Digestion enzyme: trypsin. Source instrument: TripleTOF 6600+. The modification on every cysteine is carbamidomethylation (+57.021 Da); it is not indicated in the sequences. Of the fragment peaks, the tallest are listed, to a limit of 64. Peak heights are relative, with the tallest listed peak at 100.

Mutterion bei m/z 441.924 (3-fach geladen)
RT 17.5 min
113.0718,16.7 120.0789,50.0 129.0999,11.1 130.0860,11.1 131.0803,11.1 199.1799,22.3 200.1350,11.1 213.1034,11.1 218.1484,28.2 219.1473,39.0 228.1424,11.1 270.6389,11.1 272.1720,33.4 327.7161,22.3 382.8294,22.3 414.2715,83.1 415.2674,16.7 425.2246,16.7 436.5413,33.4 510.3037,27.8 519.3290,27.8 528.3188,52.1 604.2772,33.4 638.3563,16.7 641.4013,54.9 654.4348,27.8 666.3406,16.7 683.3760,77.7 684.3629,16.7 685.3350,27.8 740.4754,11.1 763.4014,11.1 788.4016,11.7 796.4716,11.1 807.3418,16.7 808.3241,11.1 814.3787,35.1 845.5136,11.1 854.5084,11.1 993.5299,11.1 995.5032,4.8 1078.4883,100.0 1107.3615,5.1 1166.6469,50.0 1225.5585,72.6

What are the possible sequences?
IINENVINPVAK
Confidence: secure

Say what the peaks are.
y2: 218.1484
y4: 414.2715
y5: 528.3188
y6: 641.4013
y7: 740.4754
y8: 854.5084
b6: 683.3760
b7: 796.4716
y1-NH3: 130.0860
b6-NH3: 666.3406
a2: 199.1799

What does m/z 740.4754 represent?
m/z 740.4754 is assigned as y7, that is, the last 7 residues (VINPVAK), charge 1+.

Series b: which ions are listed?
b6 and b7.

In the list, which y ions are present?
y2, y4, y5, y6, y7 and y8.

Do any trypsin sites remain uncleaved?
No, none.